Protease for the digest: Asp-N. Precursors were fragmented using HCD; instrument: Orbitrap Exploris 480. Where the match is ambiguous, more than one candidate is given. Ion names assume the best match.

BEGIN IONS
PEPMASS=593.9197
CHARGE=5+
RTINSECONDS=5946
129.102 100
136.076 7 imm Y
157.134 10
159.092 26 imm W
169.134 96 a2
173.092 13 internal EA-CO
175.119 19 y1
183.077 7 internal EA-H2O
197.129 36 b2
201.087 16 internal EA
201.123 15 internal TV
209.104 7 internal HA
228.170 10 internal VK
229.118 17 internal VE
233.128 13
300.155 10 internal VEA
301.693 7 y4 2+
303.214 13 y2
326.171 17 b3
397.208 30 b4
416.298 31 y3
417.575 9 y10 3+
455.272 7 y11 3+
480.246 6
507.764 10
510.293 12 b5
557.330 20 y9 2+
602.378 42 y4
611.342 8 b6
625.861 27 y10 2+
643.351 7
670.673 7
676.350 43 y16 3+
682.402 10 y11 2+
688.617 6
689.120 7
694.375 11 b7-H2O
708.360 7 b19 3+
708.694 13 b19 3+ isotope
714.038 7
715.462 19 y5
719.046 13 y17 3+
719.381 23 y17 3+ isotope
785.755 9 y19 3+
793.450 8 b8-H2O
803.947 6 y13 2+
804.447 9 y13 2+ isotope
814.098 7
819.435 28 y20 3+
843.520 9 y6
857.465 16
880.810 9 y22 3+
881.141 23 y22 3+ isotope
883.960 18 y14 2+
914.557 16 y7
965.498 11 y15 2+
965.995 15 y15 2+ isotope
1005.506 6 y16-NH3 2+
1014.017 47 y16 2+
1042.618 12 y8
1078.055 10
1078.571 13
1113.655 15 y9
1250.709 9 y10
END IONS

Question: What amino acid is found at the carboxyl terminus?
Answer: Arginine (R).

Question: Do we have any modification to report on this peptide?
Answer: Yes (carbamidomethylation on C12).

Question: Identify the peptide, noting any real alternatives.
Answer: PVEALTTVKPYC(+57.02)NEIHAQAQLWLKR (0.99)

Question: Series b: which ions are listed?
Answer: b2, b3, b4, b5, b6 and b19.

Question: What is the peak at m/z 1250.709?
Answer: The identity of the m/z 1250.709 peak is y10: the last 10 residues (HAQAQLWLKR), charge 1+.